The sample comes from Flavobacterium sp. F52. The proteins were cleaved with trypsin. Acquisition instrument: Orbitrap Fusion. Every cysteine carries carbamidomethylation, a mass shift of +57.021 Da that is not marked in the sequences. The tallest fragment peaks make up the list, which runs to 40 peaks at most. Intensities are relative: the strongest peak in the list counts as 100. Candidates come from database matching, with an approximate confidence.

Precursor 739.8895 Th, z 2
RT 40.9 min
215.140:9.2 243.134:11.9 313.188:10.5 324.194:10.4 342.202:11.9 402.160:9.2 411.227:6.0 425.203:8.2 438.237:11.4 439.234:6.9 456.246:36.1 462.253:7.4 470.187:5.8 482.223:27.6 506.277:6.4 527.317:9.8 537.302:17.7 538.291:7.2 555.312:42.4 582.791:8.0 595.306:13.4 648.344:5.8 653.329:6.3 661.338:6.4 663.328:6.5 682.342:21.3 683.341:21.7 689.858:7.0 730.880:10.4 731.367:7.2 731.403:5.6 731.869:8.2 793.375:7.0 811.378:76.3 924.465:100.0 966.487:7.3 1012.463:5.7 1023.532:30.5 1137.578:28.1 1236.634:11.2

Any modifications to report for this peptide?
No modifications to list.

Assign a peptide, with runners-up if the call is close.
  EIVNVIESLGYDK | almost certain

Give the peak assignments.
215.140	a(2)+
243.134	b(2)+
313.188	internal VNV
324.194	b(3)-H2O+
342.202	b(3)+
425.203	y(3)+
438.237	b(4)-H2O+
456.246	b(4)+
482.223	y(4)+
527.317	a(5)+
537.302	b(5)-H2O+
538.291	b(5)-NH3+
555.312	b(5)+
595.306	y(5)+
682.342	y(6)+
730.880	p-H2O++
731.367	p-NH3++
731.869	p-NH3++ isotope
793.375	y(7)-H2O+
811.378	y(7)+
924.465	y(8)+
1023.532	y(9)+
1137.578	y(10)+
1236.634	y(11)+

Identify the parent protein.
Phosphoglucomutase (pgcA, A0AAC9D0G6, Flavobacterium anhuiense), residues 175 to 187 (other genes whose proteins hold it: 2).

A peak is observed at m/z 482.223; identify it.
mz=482.223; ion=y(4)+; description=the last 4 residues (GYDK), charge 1+